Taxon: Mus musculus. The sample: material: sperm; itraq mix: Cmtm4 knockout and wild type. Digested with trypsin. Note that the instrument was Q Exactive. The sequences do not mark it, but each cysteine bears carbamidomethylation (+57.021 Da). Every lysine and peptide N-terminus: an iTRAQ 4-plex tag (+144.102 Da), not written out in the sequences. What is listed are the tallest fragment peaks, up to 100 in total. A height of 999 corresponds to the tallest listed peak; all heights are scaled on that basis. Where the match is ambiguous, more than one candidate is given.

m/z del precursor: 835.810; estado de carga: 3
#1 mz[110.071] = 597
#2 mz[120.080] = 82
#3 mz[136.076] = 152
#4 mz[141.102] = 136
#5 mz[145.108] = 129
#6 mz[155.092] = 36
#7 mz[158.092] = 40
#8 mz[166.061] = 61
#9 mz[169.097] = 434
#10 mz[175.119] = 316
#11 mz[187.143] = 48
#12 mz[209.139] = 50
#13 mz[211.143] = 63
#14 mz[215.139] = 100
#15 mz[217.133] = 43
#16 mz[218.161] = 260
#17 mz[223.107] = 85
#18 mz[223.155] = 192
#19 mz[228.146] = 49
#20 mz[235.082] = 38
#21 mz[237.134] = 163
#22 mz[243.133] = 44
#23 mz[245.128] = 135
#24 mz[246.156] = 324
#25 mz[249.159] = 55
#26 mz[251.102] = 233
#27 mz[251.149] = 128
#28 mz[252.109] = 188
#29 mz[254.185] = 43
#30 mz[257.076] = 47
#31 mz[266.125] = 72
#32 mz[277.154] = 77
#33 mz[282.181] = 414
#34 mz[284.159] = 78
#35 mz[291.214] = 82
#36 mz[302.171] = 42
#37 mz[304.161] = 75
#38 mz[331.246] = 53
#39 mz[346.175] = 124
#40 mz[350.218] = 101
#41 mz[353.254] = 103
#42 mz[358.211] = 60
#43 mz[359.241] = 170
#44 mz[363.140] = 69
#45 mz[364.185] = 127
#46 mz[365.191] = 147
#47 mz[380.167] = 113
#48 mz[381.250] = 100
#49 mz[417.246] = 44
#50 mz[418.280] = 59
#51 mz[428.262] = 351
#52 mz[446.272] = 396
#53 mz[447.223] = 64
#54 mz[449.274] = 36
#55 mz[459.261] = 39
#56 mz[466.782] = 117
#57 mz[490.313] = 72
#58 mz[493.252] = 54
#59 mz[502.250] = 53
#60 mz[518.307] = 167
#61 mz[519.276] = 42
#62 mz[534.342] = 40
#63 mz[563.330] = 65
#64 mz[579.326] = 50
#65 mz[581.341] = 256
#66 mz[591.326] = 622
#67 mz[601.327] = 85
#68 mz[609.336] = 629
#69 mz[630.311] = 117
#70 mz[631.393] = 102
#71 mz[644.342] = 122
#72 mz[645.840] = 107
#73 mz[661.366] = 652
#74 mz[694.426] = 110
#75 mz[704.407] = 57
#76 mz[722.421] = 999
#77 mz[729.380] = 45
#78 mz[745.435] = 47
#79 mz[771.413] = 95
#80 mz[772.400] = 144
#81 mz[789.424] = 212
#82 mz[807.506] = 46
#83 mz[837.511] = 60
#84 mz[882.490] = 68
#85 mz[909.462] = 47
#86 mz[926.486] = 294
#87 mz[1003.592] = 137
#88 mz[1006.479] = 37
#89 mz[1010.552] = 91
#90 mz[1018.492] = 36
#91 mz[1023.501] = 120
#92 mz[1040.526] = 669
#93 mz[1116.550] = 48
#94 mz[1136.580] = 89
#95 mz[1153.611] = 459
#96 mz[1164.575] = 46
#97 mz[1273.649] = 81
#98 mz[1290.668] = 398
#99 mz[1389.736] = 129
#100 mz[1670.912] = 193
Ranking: {"TLSYLLPAIVHINHQPFLER": "confident, 99%"}
Modifications: only the fixed ones; Chemical formula: C115[13C]3H185N30[15N]O29; Intensity explained: 87%; Bond coverage: 17 of 19; Observed mass: 2504.408 Da; Order not fixed by the main ion series: P7-A8, P16-F17
Fragment annotation: 110.07 Imm-H | 120.08 Imm-F | 136.08 Imm-Y | 141.10 int(PA-CO) | 145.11 cleaved tag | 158.09 y1-NH3+ | 169.10 int(PA) | 175.12 y1+ | 209.14 int(VH-CO) | 211.14 int(LP) | 215.14 int(LE-CO) | 217.13 int(PF-CO) | 218.16 a1+ | 223.11 int(SY-CO) | 223.16 int(HI-CO) | 237.13 int(VH) | 243.13 int(LE) | 245.13 int(PF) | 246.16 b1+ | 249.16 int(YL-CO) | 251.10 int(SY) | 251.15 int(HI) | 252.11 int(NH) | 266.13 int(HQ) | 277.15 int(YL) | 282.18 int(LPA) | 304.16 y2+ | 331.25 a2+ | 346.18 int(LSY-H2O) | 350.22 int(IVH) | 358.21 int(PFL) | 359.24 b2+ | 364.19 int(LSY) | 365.19 int(HIN) | 380.17 int(NHQ) | 381.25 int(PAIV) | 417.25 y3+ | 418.28 a3+ | 428.26 b3-H2O+ | 446.27 b3+ | 493.25 int(INHQ) | 502.25 int(HINH) | 518.31 int(PAIVH) | 581.34 a4+ | 591.33 b4-H2O+ | 609.34 b4+ | 631.39 int(PAIVHI) | 644.34 y5-NH3+ | 645.84 y10++ | 661.37 y5+ | 694.43 a5+ | 704.41 b5-H2O+ | 722.42 b5+ | 771.41 y6-H2O+ | 772.40 y6-NH3+ | 789.42 y6+ | 909.46 y7-NH3+ | 926.49 y7+ | 1003.59 b8+ | 1023.50 y8-NH3+ | 1040.53 y8+ | 1136.58 y9-NH3+ | 1153.61 y9+ | 1273.65 y10-NH3+ | 1290.67 y10+ | 1389.74 y11+ | 1670.91 y14+